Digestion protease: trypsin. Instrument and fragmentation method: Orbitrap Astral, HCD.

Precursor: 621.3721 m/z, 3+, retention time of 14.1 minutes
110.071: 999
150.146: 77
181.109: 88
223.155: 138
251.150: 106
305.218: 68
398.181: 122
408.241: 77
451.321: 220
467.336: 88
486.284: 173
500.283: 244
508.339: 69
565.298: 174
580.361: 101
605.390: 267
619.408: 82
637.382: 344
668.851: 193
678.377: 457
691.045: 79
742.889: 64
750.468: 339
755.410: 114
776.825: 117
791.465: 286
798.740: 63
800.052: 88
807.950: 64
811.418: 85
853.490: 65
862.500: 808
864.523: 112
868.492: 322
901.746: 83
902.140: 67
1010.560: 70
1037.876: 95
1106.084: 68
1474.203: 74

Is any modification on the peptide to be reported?
Yes, the peptide is modified: a TMTpro tag on the N-terminus and a TMTpro tag on K11.

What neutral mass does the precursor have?
That works out to 1861.094 Da: (m/z − 1.00728) × 3.

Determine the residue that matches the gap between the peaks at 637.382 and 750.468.
The two peaks differ by 113.086; this matches leucine or isoleucine (L/I), residue mass 113.084.

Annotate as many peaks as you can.
y1 +K[TMTpro] 451.321
y2 +E 580.361
y3 +G 637.382
y4 +L 750.468
b2 +[TMTpro]-ME 565.298
b3 +L 678.377
b4 +L 791.465
b5 +A 862.500
b6^2 +H 500.283
HL-CO internal 223.155
HL internal 251.150
immonium H 110.071

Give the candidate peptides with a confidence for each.
[TMTpro]-MELLAHLLGEK[TMTpro], 99%

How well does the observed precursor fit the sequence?
The m/z should be 621.3737 in theory, so the error is -2.6 ppm.

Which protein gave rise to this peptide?
Glutathione S-transferase kappa 1 (GSTK1, Q9Y2Q3), residues 203 to 213.

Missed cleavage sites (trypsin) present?
Zero.